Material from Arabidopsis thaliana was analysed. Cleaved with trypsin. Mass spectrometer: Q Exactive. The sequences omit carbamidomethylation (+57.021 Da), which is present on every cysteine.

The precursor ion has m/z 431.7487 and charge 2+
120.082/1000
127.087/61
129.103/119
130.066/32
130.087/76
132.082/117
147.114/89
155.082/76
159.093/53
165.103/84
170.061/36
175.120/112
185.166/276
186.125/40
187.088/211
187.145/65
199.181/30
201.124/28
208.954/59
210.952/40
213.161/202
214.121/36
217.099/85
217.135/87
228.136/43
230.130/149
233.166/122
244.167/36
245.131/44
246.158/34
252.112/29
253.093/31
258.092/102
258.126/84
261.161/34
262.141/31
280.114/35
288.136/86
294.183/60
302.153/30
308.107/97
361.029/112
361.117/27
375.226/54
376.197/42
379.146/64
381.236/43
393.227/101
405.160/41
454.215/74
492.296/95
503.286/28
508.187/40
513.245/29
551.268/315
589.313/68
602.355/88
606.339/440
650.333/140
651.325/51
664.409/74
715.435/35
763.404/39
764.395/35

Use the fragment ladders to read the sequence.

Precursor: m/z 431.7487; charge: 2+; neutral mass: 861.483 Da.

y series, reading in from the C-terminus, initial value water plus a proton (19.018):
y1 147.114: +128.096 = K
y2 294.183: +147.069 = F
y3 454.215: +160.032 = C(+57.02)
y4 551.268: +97.053 = P
y5 650.333: +99.065 = V
From the last y ion up to MH+: 212.16 = a mass that would fit L/I + V

So far the sequence reads <212.16>VPCFK, with masses in place of the unread parts.

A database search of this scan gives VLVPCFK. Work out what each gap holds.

212.16: VL, 212.152 by calculation
The peptide's calculated mass is 861.478 Da.

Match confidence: 99%
Peaks accounted for:
| m/z | ion |
|---|---|
| 147.11 | y1 |
| 294.18 | y2 |
| 454.22 | y3 |
| 551.27 | y4 |
| 650.33 | y5 |
| 213.16 | b2 |
| 129.10 | y1-H2O |
| 130.09 | y1-NH3 |
| 185.17 | a2 |
| 405.16 | internal-PCF |
| 120.08 | imm. F |